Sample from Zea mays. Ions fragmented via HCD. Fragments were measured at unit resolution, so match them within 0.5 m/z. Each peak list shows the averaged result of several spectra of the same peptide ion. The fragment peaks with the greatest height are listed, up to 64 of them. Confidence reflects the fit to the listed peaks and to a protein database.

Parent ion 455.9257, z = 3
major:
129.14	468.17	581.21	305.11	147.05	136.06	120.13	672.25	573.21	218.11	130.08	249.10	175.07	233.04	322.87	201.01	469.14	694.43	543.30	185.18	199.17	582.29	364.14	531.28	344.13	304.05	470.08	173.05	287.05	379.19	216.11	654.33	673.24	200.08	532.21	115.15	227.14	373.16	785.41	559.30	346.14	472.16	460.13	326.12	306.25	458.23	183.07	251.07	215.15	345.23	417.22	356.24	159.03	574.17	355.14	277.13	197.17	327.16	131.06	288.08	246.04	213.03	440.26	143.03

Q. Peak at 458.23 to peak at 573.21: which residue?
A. That is a gap of 114.98, so it matches aspartate (D) (residue mass 115.03).

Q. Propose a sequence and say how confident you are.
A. LSKEDVLLYSAK, near certain

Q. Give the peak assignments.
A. y1 = 147.05 | y2 = 218.11 | y3 = 305.11 | y4 = 468.17 | y5 = 581.21 | y6 = 694.43 | b2 = 201.01 | b4 = 458.23 | b5 = 573.21 | b6 = 672.25 | b7 = 785.41 | b9²⁺ = 531.28 | b2-H2O = 183.07 | a2 = 173.05 | b5²⁺ or y3-H2O = 287.05 | imm. Y = 136.06 | y4 13C = 469.14 | b5 13C = 574.17 | y5 13C = 582.29 | b6 13C = 673.24